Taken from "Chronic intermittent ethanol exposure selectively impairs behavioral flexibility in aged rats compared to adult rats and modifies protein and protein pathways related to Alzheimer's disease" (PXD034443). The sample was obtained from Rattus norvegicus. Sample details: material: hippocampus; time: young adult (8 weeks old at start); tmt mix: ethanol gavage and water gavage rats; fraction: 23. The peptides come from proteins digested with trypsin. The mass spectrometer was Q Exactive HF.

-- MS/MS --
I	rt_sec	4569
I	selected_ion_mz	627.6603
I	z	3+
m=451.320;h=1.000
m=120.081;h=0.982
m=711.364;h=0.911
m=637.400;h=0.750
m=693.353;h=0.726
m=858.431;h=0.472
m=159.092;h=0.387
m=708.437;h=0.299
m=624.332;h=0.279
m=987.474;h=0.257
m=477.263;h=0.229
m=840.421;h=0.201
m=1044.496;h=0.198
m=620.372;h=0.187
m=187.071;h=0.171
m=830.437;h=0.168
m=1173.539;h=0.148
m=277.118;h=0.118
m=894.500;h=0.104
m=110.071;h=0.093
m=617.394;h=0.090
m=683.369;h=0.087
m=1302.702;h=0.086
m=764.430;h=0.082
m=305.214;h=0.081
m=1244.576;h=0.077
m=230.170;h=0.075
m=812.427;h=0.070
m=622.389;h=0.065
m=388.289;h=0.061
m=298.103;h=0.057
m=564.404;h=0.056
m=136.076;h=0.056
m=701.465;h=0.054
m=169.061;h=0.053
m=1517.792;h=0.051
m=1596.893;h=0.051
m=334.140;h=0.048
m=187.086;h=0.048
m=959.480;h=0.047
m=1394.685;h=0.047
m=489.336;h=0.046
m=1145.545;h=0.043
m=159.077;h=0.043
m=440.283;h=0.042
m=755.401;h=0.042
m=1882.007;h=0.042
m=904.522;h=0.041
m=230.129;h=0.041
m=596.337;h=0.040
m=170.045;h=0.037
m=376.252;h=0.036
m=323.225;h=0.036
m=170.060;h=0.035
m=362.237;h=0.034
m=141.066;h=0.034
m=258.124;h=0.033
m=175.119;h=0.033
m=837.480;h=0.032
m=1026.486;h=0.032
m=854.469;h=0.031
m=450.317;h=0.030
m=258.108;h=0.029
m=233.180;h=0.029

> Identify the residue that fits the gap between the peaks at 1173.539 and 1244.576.
It works out to 71.037, which fits alanine (A) (residue mass 71.037).

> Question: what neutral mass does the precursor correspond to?
Applying (m/z − 1.00728) × 3 yields 1879.959 Da.

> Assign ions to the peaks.
  451.32 y1
  637.40 y2
  708.44 y3
  837.48 y4
  894.50 y5
  362.24 b1
  477.26 b2
  624.33 b3
  711.36 b4
  858.43 b5
  987.47 b6
  1044.50 b7
  1173.54 b8
  1244.58 b9
  620.37 y2-NH3
  693.35 b4-H2O
  840.42 b5-H2O
  1026.49 b7-H2O
  596.34 a3
  683.37 a4
  830.44 a5
  959.48 a6
  1145.55 a8
  159.08 int EG-CO
  169.06 int EG-H2O
  187.07 int EG
  230.13 int AW-CO
  258.11 int GEA
  258.12 int AW
  277.12 int FE
  334.14 int FEG
  120.08 immonium F
  159.09 immonium W
  305.21 intact tag

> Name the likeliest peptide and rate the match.
(tmtpro)-GDFSFEGEAWK(tmtpro)
Assignment confidence: 99%

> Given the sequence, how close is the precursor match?
Theory gives m/z 627.6607; the error is then -0.6 ppm.

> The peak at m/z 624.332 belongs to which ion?
Identity of m/z 624.332: b3 - the first 3 residues (GDF), charge 1+.